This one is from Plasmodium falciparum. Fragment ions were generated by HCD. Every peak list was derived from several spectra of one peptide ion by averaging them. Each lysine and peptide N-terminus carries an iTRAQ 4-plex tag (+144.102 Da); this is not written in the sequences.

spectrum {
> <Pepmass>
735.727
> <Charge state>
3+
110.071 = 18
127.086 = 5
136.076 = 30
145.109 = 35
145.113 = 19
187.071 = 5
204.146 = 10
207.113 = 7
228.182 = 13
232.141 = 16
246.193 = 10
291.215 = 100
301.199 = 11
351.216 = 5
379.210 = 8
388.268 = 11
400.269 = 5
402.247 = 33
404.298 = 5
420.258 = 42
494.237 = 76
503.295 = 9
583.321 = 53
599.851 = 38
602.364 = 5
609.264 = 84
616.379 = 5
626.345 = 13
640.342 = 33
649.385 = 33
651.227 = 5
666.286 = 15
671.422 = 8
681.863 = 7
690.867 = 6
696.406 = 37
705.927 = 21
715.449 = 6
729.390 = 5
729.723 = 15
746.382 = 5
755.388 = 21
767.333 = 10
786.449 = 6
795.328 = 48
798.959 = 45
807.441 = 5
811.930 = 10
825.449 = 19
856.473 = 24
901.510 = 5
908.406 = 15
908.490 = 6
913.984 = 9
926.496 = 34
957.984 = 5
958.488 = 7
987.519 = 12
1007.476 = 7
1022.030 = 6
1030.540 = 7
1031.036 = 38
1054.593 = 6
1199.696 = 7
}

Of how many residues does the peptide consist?
The peptide has 15 residues.

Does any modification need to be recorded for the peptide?
Nope.

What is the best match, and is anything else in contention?
SFDDGEIVKTELYEK
Match probability: 0.99

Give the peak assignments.
291.22 y1
420.26 y2
583.32 y3
696.41 y4
825.45 y5
926.50 y6
599.85 y7^2
649.39 y8^2
705.93 y9^2
798.96 y11^2
856.47 y12^2
913.98 y13^2
987.52 y14^2
232.14 b1
379.21 b2
494.24 b3
609.26 b4
666.29 b5
795.33 b6
908.41 b7
1007.48 b8
640.34 b9^2
690.87 b10^2
755.39 b11^2
811.93 b12^2
957.98 b14^2
402.25 y2-18
807.44 y5-18
908.49 y6-18
681.86 b10-18^2
746.38 b11-18^2
204.15 a1
351.22 a2
767.33 a6
729.72 precursor-18^3
187.07 int GE
503.30 int KTE
602.36 int VKTE
616.38 int KTEL
136.08 imm. Y
145.11 tag ion
958.49 b14^2 13C

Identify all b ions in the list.
b1, b2, b3, b4, b5, b6, b7, b8, b9, b10, b11, b12 and b14.

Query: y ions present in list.
y1, y2, y3, y4, y5, y6, y7, y8, y9, y11, y12, y13 and y14.

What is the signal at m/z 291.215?
Ion: y1. m/z: 291.215. Corresponds to the last residue (K), charge 1+.